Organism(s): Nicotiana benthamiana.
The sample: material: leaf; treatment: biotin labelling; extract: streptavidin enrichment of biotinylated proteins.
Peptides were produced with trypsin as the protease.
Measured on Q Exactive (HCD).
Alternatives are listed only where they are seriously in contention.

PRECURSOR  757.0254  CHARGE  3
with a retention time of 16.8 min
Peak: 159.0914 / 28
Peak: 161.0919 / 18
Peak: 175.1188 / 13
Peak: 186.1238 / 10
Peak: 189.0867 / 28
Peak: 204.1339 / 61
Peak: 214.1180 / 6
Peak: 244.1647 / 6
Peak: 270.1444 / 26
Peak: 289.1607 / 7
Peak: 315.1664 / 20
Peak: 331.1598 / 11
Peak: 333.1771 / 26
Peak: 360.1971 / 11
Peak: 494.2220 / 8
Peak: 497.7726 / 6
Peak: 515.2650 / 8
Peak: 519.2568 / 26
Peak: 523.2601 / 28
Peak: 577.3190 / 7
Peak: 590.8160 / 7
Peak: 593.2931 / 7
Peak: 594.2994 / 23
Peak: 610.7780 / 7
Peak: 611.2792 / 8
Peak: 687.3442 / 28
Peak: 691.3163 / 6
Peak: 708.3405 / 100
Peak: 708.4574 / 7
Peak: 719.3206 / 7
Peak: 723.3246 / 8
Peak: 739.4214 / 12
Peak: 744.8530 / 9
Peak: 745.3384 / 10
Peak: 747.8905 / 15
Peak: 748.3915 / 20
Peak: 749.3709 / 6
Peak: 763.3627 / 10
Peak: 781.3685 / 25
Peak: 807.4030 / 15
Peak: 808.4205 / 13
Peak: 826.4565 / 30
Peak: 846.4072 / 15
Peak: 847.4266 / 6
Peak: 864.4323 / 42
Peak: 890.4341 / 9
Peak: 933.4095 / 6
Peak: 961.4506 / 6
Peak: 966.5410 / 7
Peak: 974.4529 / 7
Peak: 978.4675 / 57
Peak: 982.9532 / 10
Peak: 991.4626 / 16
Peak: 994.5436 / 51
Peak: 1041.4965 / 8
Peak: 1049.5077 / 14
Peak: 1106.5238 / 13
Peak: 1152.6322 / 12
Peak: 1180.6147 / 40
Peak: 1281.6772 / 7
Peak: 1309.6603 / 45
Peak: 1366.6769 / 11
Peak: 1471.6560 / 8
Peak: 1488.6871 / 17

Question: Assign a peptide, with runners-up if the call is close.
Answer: TSVSDKYPNGNGANGVNAYANR (very strong, 99%)

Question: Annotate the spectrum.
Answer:
* 161.0919 = a2
* 175.1188 = y1
* 186.1238 = int VN-28
* 189.0867 = b2
* 214.1180 = int VN
* 270.1444 = b3-18
* 289.1607 = y2
* 331.1598 = int SDK
* 360.1971 = y3
* 494.2220 = int SDKY
* 523.2601 = y4
* 594.2994 = y5
* 610.7780 = b12(2+)
* 611.2792 = b12(2+) isotope
* 691.3163 = y6-17
* 708.3405 = y6
* 723.3246 = b15-17(2+)
* 744.8530 = y15(2+)
* 763.3627 = b7-18
* 781.3685 = b7
* 807.4030 = y7
* 864.4323 = y8
* 890.4341 = y17(2+)
* 961.4506 = y9-17
* 974.4529 = b9-18
* 978.4675 = y9
* 982.9532 = y19-17(2+)
* 991.4626 = y19(2+)
* 1106.5238 = y11
* 1471.6560 = y15-17
* 1488.6871 = y15